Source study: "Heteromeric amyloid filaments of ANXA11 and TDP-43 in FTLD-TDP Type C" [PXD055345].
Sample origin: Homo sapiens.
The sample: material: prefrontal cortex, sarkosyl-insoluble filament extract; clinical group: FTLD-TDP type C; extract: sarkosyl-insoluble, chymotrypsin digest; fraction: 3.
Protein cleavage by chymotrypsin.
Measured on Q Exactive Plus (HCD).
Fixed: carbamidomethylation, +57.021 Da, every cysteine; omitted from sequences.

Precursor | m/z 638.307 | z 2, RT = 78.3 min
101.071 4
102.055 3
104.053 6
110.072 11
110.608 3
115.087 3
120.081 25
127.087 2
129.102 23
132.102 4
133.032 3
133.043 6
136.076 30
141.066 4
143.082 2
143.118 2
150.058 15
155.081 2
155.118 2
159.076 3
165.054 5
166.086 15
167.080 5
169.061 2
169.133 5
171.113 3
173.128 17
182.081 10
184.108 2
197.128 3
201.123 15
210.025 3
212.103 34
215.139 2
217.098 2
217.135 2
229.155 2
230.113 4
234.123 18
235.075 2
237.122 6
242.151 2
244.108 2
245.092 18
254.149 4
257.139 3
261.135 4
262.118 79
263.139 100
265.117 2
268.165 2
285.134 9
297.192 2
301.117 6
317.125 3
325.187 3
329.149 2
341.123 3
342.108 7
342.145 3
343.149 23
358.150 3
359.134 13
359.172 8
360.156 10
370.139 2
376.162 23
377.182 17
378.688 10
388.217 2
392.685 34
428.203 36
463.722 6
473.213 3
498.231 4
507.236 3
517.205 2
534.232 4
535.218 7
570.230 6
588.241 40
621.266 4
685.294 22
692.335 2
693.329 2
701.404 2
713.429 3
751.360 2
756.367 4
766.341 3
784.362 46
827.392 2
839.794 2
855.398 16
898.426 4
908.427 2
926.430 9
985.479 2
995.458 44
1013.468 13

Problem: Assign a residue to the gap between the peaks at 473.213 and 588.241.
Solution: For a gap of 115.028, the match is aspartate (D), with residue mass 115.027.

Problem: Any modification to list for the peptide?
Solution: No modification to report.

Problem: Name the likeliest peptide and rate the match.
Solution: HFSTDPVAASIM
Reliability: 0.99

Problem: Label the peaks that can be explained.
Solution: 150.06 y1, 263.14 y2, 285.13 b2, 473.21 b4, 588.24 b5, 685.29 b6, 343.15 b6^2, 784.36 b7, 392.69 b7^2, 855.40 b8, 428.20 b8^2, 926.43 b9, 463.72 b9^2, 1013.47 b10, 507.24 b10^2, 570.23 b5-H2O, 908.43 b9-H2O, 995.46 b10-H2O, 498.23 b10-H2O^2, 257.14 a2, 756.37 a7, 985.48 a10, 115.09 AA-CO internal, 141.07 AS-H2O internal, 143.08 AA internal, 143.12 VA-CO internal, 159.08 AS internal, 169.13 PV-CO internal, 171.11 VA internal, 173.13 SI-CO internal, 197.13 PV internal, 201.12 SI internal, 212.10 AAS-H2O internal, 230.11 AAS internal, 242.15 VAA internal, 268.17 PVA internal, 104.05 immonium M, 110.07 immonium H, 120.08 immonium F

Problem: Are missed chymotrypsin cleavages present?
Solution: 1: after F2.